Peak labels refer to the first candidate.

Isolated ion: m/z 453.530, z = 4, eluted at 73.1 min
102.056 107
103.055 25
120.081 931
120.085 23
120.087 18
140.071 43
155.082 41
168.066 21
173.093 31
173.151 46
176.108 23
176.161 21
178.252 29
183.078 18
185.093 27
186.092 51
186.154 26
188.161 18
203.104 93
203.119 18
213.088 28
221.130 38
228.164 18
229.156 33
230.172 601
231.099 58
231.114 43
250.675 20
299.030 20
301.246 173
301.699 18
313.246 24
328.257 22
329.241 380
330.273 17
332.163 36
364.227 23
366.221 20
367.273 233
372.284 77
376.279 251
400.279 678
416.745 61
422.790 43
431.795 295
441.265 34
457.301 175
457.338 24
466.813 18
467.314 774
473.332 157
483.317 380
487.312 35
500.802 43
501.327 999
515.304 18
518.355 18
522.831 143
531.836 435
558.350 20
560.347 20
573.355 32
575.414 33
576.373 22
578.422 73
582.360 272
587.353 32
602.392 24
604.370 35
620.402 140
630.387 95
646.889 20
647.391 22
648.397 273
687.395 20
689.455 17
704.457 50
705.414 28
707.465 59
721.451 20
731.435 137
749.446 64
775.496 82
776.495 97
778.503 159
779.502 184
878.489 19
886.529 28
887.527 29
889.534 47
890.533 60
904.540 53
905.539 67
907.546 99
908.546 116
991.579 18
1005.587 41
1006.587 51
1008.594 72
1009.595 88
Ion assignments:
376.279: y1 +K(+229.16)
367.273: y2++ +K(+229.16)
431.795: y3++ +E
467.314: y4++ +A
531.836: y5++ +E
582.360: y6++ +T
329.241: b1 +(+229.16)-V
400.279: b2 +A
501.327: b3 +T
648.397: b4 +F
749.446: b5 +T
878.489: b6 +E
422.790: y3-H2O++
522.831: y5-H2O++
573.355: y6-H2O++
646.889: y7-H2O++
483.317: b3-H2O
630.387: b4-H2O
731.435: b5-H2O
301.246: a1
372.284: a2
473.332: a3
620.402: a4
721.451: a5
604.370: precursor+++
155.082: int. AT-H2O
173.093: int. AT
203.104: int. TE-CO
213.088: int. TE-H2O
231.099: int. TE
487.312: int. EK(+229.16)
558.350: int. AEK(+229.16)
687.395: int. EAEK(+229.16)
102.056: imm. E
120.081: imm. F
230.172: whole tag
647.391: y7-H2O++ iso1
Shortlist:
* (+229.16)-VATFTEAEK(+229.16)K(+229.16) (0.99)
Modified residues: a TMT 6/10/11-plex tag on the N-terminus, a TMT 6/10/11-plex tag on K9 and a TMT 6/10/11-plex tag on K10
Share of listed intensity explained: 74%
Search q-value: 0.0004
Source protein: Peptidoglycan-binding LysM (Dhaf_2242, B8FSR2)
Position in protein: 290-299
Order not fixed by the main ion series: none

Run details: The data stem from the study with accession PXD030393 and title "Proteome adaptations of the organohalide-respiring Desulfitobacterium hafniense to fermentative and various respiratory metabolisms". The origin of the sample is Desulfitobacterium hafniense DCB-2. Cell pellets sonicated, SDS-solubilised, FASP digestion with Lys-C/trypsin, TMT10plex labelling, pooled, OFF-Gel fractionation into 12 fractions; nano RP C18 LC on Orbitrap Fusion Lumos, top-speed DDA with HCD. The sample: strain: DCB-2; material: cells; extract: OFF-Gel peptide fraction; fraction: 07. Cleaved with trypsin. For these measurements the instrument was Orbitrap Fusion Lumos and fragmentation was done by HCD.